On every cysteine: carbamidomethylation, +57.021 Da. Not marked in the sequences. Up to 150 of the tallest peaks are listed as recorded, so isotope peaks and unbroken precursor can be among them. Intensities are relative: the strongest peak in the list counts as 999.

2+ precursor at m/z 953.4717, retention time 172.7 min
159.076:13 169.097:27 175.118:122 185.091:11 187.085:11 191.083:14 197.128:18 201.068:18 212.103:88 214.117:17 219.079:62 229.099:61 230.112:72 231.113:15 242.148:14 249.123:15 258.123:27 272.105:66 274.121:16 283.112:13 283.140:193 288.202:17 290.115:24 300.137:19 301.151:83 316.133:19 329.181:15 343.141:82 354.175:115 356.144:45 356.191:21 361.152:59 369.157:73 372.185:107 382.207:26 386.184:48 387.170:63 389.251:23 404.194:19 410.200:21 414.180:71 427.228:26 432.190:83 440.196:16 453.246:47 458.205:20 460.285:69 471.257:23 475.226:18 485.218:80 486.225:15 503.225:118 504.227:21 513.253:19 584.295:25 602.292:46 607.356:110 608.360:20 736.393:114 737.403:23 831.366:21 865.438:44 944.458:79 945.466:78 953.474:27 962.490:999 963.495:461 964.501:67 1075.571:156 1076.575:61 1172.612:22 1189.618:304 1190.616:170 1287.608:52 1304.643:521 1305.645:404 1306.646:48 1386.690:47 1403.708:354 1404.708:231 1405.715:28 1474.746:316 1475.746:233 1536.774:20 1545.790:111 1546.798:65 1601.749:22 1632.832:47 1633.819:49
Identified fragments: y1 +R = 175.118 | y2 +L = 288.202 | y3 +T = 389.251 | y4 +A = 460.285 | y5 +F = 607.356 | y6 +E = 736.393 | y7 +E = 865.438 | y8 +P = 962.490 | y9 +L = 1075.571 | y10 +N = 1189.618 | y11 +D = 1304.643 | y12 +V = 1403.708 | y13 +A = 1474.746 | y14 +A = 1545.790 | y15 +S = 1632.832 | b3 +AAM = 274.121 | b4 +S = 361.152 | b5 +A = 432.190 | b6 +A = 503.225 | b7 +V = 602.292 | b9 +DN = 831.366 | b10 +L = 944.458 | y11-NH3 = 1287.608 | y12-NH3 = 1386.690 | b4-H2O = 343.141 | b5-H2O = 414.180 | b6-H2O = 485.218 | a5 = 404.194 | precursor 2+ = 953.474 | SA internal = 159.076 | MS-CO internal = 191.083 | MS-H2O internal = 201.068 | SAA-H2O internal = 212.103 | MS internal = 219.079 | SAA internal = 230.112 | AAV internal = 242.148 | AMS-H2O internal = 272.105 | AMS internal = 290.115 | SAAV internal = 329.181 | PEE internal = 356.144 | b6-H2O M+1 = 486.225 | b6 M+1 = 504.227 | y5 M+1 = 608.360 | y6 M+1 = 737.403 | b10 M+1 = 945.466 | y8 M+1 = 963.495 | y8 M+2 = 964.501 | y9 M+1 = 1076.575 | y10 M+1 = 1190.616 | y11 M+1 = 1305.645 | y11 M+2 = 1306.646 | y12 M+1 = 1404.708 | y12 M+2 = 1405.715 | y13 M+1 = 1475.746 | y14 M+1 = 1546.798
Best candidate: AAMSAAVDNLPEEFATLR (0.99)
Chemical formula: C82H132N22O28S; Calculated mass: 1904.9302 Da; Error: -0.7 ppm; Matched intensity: 83%; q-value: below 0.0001; Species: Pseudomonas aeruginosa; Observed mass: 1904.929 Da; Residues whose order the peaks leave open: A1-M3

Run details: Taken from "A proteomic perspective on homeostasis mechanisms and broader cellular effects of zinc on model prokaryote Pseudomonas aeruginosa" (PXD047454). The sample derives from Pseudomonas aeruginosa PAO1. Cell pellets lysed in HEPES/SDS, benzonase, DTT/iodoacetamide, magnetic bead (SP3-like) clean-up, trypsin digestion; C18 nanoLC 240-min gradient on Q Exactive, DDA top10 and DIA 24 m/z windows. Peptides were produced with trypsin as the protease. Run on Q Exactive.